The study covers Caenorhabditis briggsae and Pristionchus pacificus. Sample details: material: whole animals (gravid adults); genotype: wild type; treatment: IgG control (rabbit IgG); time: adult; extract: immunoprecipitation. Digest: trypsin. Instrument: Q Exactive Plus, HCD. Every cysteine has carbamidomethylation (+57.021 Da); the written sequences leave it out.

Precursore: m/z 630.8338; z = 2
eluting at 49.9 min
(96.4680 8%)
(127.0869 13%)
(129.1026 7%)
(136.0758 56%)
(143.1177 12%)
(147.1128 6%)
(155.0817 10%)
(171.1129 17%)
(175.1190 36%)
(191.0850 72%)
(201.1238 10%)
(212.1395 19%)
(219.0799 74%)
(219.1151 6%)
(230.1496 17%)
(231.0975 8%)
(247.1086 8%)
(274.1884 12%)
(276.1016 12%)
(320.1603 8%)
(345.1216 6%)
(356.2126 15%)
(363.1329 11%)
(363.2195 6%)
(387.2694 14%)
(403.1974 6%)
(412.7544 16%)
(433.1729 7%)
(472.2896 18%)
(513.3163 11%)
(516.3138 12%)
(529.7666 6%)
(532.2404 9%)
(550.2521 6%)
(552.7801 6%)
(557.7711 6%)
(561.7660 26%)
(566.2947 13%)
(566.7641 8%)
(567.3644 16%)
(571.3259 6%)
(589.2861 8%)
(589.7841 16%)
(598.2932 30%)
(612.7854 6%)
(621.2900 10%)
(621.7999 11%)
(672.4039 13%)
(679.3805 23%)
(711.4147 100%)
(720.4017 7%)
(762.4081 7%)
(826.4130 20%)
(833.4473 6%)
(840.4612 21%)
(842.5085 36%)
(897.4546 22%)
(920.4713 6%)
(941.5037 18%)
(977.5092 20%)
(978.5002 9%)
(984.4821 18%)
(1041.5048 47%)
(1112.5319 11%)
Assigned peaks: 175.12 -> y1; 513.32 -> y4; 711.41 -> y6; 356.21 -> y6 2+; 840.46 -> y7; 941.50 -> y8; 552.78 -> y9 2+; 320.16 -> b3; 550.25 -> b5; 403.20 -> b4-H2O; 532.24 -> b5-H2O; 129.10 -> a2; 136.08 -> immonium Y
Top hit: VGYTEPTPIQR
Confidence in the match: 99%
Modified residues: none
Backbone bonds with an ion: 6 of 10
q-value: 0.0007
From protein: Probable ATP-dependent RNA helicase DDX23 (WBGene00107375, A0A8R1UCY6)
Position in protein: 345-355
Organism: Pristionchus pacificus
Precursor neutral mass: 1259.653 Da